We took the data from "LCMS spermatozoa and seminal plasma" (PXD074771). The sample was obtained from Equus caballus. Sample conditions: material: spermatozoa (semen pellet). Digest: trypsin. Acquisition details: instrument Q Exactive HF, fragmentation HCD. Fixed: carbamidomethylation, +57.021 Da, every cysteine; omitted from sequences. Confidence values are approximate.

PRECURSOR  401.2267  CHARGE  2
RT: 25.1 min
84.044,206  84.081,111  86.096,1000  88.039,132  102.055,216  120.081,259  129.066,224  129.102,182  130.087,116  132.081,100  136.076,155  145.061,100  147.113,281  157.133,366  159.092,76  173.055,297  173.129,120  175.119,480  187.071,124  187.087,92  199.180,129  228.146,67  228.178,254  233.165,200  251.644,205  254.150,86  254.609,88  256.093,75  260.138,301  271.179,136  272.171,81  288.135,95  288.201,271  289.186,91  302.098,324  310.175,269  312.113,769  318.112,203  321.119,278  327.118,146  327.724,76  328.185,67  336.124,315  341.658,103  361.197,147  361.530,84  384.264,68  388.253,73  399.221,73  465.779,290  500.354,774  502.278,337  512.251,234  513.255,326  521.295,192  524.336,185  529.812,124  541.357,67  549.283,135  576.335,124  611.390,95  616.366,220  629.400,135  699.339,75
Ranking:
* DGEVLLR [85%]
Chemical formula: C34H60N10O12; Precursor error: -0.5 ppm; Share of listed intensity explained: 33%; Bond coverage: 4 of 6; Neutral mass: 800.439 Da; Residues whose order the peaks leave open: D1-G2, V4-L5
Identified fragments:
Imm-E-H2O	84.044
Imm-L/I	86.096
a1	88.039
Imm-E	102.055
a2	145.061
b2	173.055
y1	175.119
y2-NH3	271.179
y2	288.201
b3	302.098
y3-NH3	384.264
int. GEVL	399.221
y4	500.354
y5-H2O	611.390
y5	629.400